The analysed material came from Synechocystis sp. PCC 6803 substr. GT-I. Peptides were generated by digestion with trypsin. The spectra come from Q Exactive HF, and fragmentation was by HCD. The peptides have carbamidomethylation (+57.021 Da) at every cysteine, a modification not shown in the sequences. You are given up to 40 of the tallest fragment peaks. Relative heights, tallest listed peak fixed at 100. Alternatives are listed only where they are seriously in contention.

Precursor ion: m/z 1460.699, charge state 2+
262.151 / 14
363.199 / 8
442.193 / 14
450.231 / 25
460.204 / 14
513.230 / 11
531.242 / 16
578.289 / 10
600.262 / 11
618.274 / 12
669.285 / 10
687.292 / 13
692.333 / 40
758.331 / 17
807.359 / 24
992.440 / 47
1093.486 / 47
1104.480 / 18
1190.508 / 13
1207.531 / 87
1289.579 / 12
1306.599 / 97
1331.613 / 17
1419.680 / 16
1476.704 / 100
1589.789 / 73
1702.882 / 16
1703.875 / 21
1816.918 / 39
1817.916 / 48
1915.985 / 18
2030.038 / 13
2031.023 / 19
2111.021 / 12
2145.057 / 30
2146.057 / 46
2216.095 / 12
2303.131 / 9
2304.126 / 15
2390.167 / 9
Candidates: {"ATDTAASSAN(+0.98)NVNILGIVNTGQDNQSTSR": "65%", "ATDTAASSANN(+0.98)VNILGIVNTGQDNQSTSR": "30%"}
Positional isomers that this scan does not fully resolve.
Peak annotations for the leading candidate:
- 262.15: y2
- 363.20: y3
- 442.19: b5-H2O
- 450.23: y4
- 460.20: b5
- 513.23: b6-H2O
- 531.24: b6
- 578.29: y5
- 600.26: b7-H2O
- 618.27: b7
- 687.29: b8-H2O
- 692.33: y6
- 758.33: b9-H2O
- 807.36: y7
- 992.44: y9
- 1093.49: y10
- 1104.48: b12
- 1190.51: y11-NH3
- 1207.53: y11
- 1289.58: y12-NH3
- 1306.60: y12
- 1331.61: b14
- 1419.68: y13
- 1476.70: y14
- 1589.79: y15
- 1702.88: y16
- 1703.88: y16 13C
- 1816.92: y17
- 1817.92: y17 13C
- 1915.99: y18
- 2030.04: y19
- 2145.06: y20
- 2146.06: y20 13C
- 2216.10: y21
- 2303.13: y22
- 2304.13: y22 13C
- 2390.17: y23